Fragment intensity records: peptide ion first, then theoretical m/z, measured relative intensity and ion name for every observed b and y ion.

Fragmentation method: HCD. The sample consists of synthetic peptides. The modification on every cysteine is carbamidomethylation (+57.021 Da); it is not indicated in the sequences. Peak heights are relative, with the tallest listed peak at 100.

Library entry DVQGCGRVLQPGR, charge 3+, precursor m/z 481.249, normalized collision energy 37
- 165.100 [2] (y3²⁺)
- 175.119 [24] (y1)
- 215.103 [11] (b2)
- 232.140 [2] (y2)
- 329.193 [37] (y3)
- 343.161 [1] (b3)
- 441.767 [9] (y8²⁺)
- 457.252 [9] (y4)
- 521.782 [9] (y9²⁺)
- 550.293 [82] (y10²⁺)
- 570.336 [13] (y5)
- 605.803 [44] (b11²⁺)
- 614.322 [100] (y11²⁺)
- 669.404 [11] (y6)

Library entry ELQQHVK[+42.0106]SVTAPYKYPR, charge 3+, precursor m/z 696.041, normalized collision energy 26
- 272.172 [5] (y2)
- 412.227 [100] (y6²⁺)
- 435.235 [7] (y3)
- 447.745 [17] (y7²⁺)
- 453.246 [8] (b7²⁺)
- 496.762 [9] (b8²⁺)
- 498.269 [20] (y8²⁺)
- 546.296 [6] (b9²⁺)
- 563.330 [8] (y4)
- 591.319 [7] (y10²⁺)
- 596.820 [20] (b10²⁺)
- 636.310 [6] (b5)
- 676.372 [8] (y11²⁺)
- 725.906 [18] (y12²⁺)
- 726.393 [17] (y5)
- 794.436 [40] (y13²⁺)
- 823.446 [99] (y6)
- 858.465 [36] (y14²⁺)
- 894.483 [14] (y7)
- 905.484 [6] (b7)
- 922.494 [42] (y15²⁺)
- 992.516 [7] (b8)
- 995.531 [18] (y8)
- 1192.632 [6] (b10)
- 1263.669 [8] (b11)

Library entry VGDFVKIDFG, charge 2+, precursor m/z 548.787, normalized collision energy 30
- 157.097 [75] (b2)
- 223.108 [66] (y2)
- 272.124 [100] (b3)
- 338.135 [4] (y3)
- 413.229 [4] (y7²⁺)
- 419.193 [65] (b4)
- 437.737 [12] (b8²⁺)
- 451.219 [6] (y4)
- 518.261 [19] (b5)
- 579.314 [93] (y5)
- 646.356 [7] (b6)
- 678.382 [73] (y6)
- 759.440 [13] (b7)
- 825.451 [40] (y7)
- 874.467 [73] (b8)
- 940.477 [39] (y8)
- 997.499 [94] (y9)
- 1021.535 [3] (b9)

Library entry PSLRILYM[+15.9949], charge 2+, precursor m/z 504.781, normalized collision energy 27
- 166.053 [100] (y1)
- 185.092 [14] (b2)
- 284.184 [4] (b5²⁺)
- 329.117 [65] (y2)
- 340.726 [15] (b6²⁺)
- 422.258 [12] (b7²⁺)
- 442.201 [5] (y3)
- 454.277 [8] (b4)
- 567.361 [14] (b5)
- 680.445 [83] (b6)
- 711.386 [10] (y5)
- 824.470 [33] (y6)
- 843.509 [78] (b7)
- 911.502 [71] (y7)

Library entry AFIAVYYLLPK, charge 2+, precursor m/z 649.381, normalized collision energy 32
- 147.113 [14] (y1)
- 219.113 [76] (b2)
- 244.166 [100] (y2)
- 332.197 [44] (b3)
- 357.250 [33] (y3)
- 403.234 [21] (b4)
- 470.334 [5] (y4)
- 502.302 [5] (b5)
- 633.397 [13] (y5)
- 665.366 [3] (b6)
- 796.460 [28] (y6)
- 828.429 [4] (b7)
- 895.529 [18] (y7)
- 941.513 [2] (b8)
- 966.566 [35] (y8)
- 1079.650 [11] (y9)

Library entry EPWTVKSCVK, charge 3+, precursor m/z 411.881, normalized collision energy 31
- 147.113 [19] (y1)
- 246.181 [8] (y2)
- 311.173 [27] (y5²⁺)
- 360.707 [20] (y6²⁺)
- 406.212 [12] (y3)
- 411.231 [95] (y7²⁺)
- 493.244 [74] (y4)
- 504.271 [40] (y8²⁺)
- 552.797 [5] (y9²⁺)
- 621.339 [100] (y5)
- 720.407 [23] (y6)
- 821.455 [19] (y7)